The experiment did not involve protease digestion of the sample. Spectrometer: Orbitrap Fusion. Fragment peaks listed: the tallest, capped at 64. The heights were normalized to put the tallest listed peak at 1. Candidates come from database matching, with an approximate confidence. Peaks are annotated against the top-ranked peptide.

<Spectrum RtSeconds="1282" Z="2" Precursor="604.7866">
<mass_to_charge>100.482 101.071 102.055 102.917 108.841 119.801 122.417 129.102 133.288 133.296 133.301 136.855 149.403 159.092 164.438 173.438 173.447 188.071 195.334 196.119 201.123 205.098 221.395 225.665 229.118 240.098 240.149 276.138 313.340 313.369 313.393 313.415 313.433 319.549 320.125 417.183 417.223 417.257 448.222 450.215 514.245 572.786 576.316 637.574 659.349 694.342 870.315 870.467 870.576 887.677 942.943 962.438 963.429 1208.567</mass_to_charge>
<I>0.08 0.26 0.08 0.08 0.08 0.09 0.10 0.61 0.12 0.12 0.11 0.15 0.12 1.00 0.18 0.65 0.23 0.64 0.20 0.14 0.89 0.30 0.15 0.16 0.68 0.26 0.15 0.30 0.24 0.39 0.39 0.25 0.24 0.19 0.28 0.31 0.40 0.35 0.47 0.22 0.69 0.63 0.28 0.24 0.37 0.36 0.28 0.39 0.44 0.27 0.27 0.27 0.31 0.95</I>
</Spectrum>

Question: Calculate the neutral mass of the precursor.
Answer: With 1.00728 as the proton mass, (m/z − 1.00728) × 2 = 1207.559 Da.

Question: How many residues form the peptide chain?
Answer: It contains 9 residues.

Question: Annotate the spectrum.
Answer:
205.10 → y1 +W
320.13 → y2 +D
448.22 → y3 +K
576.32 → y4 +K
229.12 → b2 +VE
659.35 → y5-CH4SO
962.44 → y7-H2O
963.43 → y7-NH3
201.12 → a2
572.79 → precursor-CH4SO 2+
1208.57 → precursor
101.07 → Imm-Q
102.06 → Imm-E
159.09 → Imm-W

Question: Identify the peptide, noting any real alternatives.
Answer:
#1 VEQEM(ox)KKDW (confidence 0.99)

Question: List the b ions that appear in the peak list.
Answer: b2.